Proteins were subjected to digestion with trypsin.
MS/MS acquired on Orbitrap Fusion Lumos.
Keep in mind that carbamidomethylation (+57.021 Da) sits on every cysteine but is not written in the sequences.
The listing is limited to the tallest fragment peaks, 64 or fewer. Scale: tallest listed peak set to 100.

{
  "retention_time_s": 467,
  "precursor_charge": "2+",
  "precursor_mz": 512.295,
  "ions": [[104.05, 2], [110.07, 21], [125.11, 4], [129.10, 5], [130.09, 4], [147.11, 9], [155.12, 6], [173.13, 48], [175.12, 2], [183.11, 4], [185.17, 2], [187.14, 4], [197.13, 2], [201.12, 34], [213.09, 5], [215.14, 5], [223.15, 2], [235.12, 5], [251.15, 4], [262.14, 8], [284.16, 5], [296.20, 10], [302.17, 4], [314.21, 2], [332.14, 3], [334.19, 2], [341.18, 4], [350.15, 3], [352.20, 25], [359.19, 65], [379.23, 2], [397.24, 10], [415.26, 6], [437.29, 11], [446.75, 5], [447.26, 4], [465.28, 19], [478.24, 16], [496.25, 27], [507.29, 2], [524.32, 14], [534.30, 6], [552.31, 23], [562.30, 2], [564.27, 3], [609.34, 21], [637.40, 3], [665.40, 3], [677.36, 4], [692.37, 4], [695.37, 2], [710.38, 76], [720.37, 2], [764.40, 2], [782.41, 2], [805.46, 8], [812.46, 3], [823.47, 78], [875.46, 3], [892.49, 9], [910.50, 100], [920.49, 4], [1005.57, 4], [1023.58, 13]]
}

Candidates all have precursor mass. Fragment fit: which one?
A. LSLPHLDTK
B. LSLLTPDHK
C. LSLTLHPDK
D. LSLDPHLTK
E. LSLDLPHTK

Candidate C.

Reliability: 99%
Identified fragments:
y8 910.50
y7 823.47
y6 710.38
y3 359.19
a2 173.13
b2 201.12
y4 496.25
internal TLH 352.20
y5 609.34
imm. H 110.07
internal LTLH 465.28
y4-H2O 478.24
p 1023.58
b4-H2O 397.24
b3-H2O 296.20
y8-H2O 892.49
y1 147.11
y2 262.14
y7-H2O 805.46
b4 415.26
y1-H2O 129.10
internal HP 235.12
y8-H2O++ 446.75
internal SLT-H2O 284.16
internal LT 215.14
internal PD 213.09
y6-H2O 692.37
internal LH 251.15
b2-H2O 183.11
y1-NH3 130.09
internal SLT 302.17
internal LT-CO 187.14
y3-H2O 341.18
b6 665.40
internal HPD 350.15
a6 637.40
internal TLH-H2O 334.19
internal LH-CO 223.15
b3 314.21
internal LT-H2O 197.13